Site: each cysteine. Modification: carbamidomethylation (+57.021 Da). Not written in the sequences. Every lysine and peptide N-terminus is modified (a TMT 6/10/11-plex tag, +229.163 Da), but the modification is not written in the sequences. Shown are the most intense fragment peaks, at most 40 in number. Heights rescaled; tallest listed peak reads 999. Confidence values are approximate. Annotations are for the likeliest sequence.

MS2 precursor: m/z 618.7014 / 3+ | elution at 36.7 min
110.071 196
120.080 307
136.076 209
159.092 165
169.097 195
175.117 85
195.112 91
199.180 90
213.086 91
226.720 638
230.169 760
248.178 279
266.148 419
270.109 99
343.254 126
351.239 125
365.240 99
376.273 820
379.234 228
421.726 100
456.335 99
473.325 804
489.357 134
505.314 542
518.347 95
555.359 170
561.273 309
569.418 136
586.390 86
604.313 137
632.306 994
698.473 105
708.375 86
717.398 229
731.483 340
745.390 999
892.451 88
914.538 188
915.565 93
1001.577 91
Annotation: [(376.273, "y1+"), (505.314, "y2+"), (731.483, "y4+"), (555.359, "y8++"), (561.273, "b3+"), (632.306, "b4+"), (745.390, "b5+"), (604.313, "a4+"), (717.398, "a5+"), (266.148, "internal PPA"), (379.234, "internal AIPP"), (230.169, "whole tag")]
Peptide call: DSEAIPPAIIIEK
Posterior probability: 0.99
Modified residues: only the fixed ones
Calculated mass: 1853.0916 Da
Error: -5.0 ppm
Explained intensity: 55%
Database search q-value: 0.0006
Precursor neutral mass: 1853.082 Da

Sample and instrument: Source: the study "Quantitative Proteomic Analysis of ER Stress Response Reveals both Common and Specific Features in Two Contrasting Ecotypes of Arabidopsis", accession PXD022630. Sampled organism(s): Arabidopsis thaliana. The sample: material: whole seedlings. Digestion protease: trypsin. MS/MS on Q Exactive, fragmentation by HCD.